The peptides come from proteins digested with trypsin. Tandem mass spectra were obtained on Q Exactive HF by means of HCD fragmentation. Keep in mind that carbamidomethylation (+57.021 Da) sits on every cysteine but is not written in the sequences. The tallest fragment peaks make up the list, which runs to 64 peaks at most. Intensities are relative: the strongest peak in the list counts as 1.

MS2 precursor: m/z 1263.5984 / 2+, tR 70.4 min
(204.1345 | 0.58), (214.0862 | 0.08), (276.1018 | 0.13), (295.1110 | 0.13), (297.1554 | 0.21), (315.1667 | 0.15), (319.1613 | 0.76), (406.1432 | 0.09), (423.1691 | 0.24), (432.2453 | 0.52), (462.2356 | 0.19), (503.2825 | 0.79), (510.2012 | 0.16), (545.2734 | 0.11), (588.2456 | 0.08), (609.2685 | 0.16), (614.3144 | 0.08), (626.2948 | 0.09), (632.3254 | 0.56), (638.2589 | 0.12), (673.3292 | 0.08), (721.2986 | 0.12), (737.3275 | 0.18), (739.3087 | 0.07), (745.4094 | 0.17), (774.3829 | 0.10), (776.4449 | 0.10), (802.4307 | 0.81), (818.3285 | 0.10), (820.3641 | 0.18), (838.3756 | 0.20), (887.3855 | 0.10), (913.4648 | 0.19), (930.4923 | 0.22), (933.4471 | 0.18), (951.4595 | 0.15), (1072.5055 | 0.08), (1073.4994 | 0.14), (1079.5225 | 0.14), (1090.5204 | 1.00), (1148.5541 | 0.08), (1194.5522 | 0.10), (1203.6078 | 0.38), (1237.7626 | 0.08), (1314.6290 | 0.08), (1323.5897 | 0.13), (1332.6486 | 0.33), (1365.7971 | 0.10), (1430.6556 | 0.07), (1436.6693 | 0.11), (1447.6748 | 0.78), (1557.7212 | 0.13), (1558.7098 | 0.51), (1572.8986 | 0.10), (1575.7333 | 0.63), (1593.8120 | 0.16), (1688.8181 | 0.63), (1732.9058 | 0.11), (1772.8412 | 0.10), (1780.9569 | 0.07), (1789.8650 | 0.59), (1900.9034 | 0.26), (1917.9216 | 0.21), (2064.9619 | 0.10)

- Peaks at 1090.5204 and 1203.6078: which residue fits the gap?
  With a residue mass of 113.0841, leucine or isoleucine (L/I) matches the gap of 113.0874.

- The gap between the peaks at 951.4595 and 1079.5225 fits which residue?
  The step is 128.0630; glutamine (Q) has residue mass 128.0586 and matches it.

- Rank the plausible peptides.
  VSQFM(ox)QTLQDEICQGLEALDGK
Probability: 0.99
Other possibilities: none close

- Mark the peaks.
  204.1345: y2
276.1018: int(M(ox)Q)
295.1110: int(FM(ox))
297.1554: b3-H2O
315.1667: b3
319.1613: y3
423.1691: int(QFM(ox))
432.2453: y4
462.2356: b4
503.2825: y5
510.2012: int(SQFM(ox))
545.2734: b5-CH4SO
609.2685: b5
614.3144: y6-H2O
632.3254: y6
673.3292: b6-CH4SO
737.3275: b6
745.4094: y7
774.3829: b7-CH4SO
802.4307: y8
820.3641: b7-H2O
838.3756: b7
913.4648: y9-NH3
930.4923: y9
933.4471: b8-H2O
951.4595: b8
1072.5055: y10-H2O
1073.4994: y10-NH3
1079.5225: b9
1090.5204: y10
1194.5522: b10
1203.6078: y11
1314.6290: y12-H2O
1323.5897: b11
1332.6486: y12
1430.6556: y13-NH3
1436.6693: b12
1447.6748: y13
1557.7212: y14-H2O
1558.7098: y14-NH3
1575.7333: y14
1688.8181: y15
1772.8412: y16-NH3
1789.8650: y16
1900.9034: y17-NH3
1917.9216: y17
2064.9619: y18